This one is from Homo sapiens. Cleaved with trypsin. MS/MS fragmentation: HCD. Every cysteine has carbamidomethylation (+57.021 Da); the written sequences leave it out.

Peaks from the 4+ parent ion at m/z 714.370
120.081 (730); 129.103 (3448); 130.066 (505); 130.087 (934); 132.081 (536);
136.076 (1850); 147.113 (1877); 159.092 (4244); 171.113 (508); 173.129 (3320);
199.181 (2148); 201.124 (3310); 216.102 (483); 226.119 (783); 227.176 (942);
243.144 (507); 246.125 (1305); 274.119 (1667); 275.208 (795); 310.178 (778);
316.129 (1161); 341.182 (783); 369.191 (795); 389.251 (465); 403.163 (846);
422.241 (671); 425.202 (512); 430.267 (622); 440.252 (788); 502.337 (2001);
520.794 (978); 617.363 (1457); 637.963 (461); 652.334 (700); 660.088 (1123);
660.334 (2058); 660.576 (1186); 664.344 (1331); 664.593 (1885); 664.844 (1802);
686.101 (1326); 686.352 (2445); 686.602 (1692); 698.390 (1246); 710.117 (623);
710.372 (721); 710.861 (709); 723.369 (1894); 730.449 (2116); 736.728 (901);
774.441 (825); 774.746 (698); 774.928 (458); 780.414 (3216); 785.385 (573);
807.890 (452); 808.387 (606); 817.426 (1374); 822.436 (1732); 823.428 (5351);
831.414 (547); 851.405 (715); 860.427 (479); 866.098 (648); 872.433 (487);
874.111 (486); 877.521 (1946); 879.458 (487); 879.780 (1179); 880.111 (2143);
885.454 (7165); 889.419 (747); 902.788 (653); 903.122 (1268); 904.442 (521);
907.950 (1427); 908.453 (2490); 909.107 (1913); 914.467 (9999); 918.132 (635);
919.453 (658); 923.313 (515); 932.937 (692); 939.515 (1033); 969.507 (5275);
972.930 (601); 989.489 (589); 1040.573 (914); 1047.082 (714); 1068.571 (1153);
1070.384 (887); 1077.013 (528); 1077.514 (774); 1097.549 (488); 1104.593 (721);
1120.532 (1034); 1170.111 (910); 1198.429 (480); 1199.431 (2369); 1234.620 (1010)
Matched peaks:
ion	m/z
immonium F	120.081
y1-H2O	129.103
y1-NH3	130.087
immonium Y	136.076
y1	147.113
immonium W	159.092
a2	173.129
b2	201.124
internal NK	243.144
internal SW-CO	246.125
internal SW	274.119
y2	275.208
internal WE	316.129
b3-H2O	369.191
y3	389.251
internal SWE	403.163
y4	502.337
y8(2+)	520.794
y5	617.363
y21(4+)	664.344
y21(4+) iso1	664.593
y21(4+) iso2	664.844
y22(4+)	686.101
y22(4+) iso1	686.352
y22(4+) iso2	686.602
y17(3+)	698.390
p-NH3(4+)	710.117
p-NH3(4+) iso1	710.372
y6	730.449
y18(3+)	736.728
y12(2+)	774.441
y19(3+)	780.414
y20(3+)	823.428
y7	877.521
y21(3+)	885.454
b15(2+)	907.950
b15(2+) iso1	908.453
y22(3+)	914.467
y15(2+)	939.515
b16(2+)	989.489
y8	1040.573
y17(2+)	1047.082
y18(2+)	1104.593
y19(2+)	1170.111
ID: ISWEMDSKSKDRITHYFIDLNKK
Probability correct: 99%
Not ruled out: none
Modified residues: none
Elemental formula: C128H200N34O38S
Calculated mass: 2853.4483 Da
Matched intensity: 61%
Protein match: Phytanoyl-CoA hydroxylase-interacting protein-like (PHYHIPL, Q96FC7)
Organism: Homo sapiens
Observed mass: 2853.451 Da
Order not fixed by the main ion series: S7-K8, S9-D11, R12-H15